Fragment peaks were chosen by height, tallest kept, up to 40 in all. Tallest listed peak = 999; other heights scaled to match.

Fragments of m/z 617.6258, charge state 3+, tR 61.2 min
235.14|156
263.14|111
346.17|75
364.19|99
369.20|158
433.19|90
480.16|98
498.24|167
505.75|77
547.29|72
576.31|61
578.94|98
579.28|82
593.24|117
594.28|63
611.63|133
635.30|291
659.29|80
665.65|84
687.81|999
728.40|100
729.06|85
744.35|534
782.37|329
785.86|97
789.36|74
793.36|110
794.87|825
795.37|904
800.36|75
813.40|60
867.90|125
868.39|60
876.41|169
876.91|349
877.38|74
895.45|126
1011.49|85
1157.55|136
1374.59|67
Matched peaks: 235.14: a2; 263.14: b2; 346.17: b3-18; 364.19: b3; 369.20: y3; 480.16: internal-GC(+57.02)FD; 498.24: y4; 505.75: y8^2; 579.28: y9^2; 611.63: parent-18^3; 635.30: y5; 659.29: y10^2; 687.81: y11^2; 744.35: y12^2; 782.37: y6; 785.86: y13-18^2; 794.87: y13^2; 795.37: y13^2+i; 867.90: y14-17^2; 876.41: y14^2; 876.91: y14^2+i; 895.45: y7; 1157.55: y9; 1374.59: y11
Top hit: VYTIGC(+57.02)FDLFHEGHR
Certainty: 99%
Modified residues: carbamidomethylation on C6 | Precursor error: -0.8 ppm | Cleavages seen: 12 of 14 | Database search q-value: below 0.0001 | Order not shown by the fragments: G13-R15

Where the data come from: Sampled organism(s): Adineta vaga. Experimental condition: material: whole animal soluble protein extract. Protease: trypsin. The instrument was timsTOF Pro.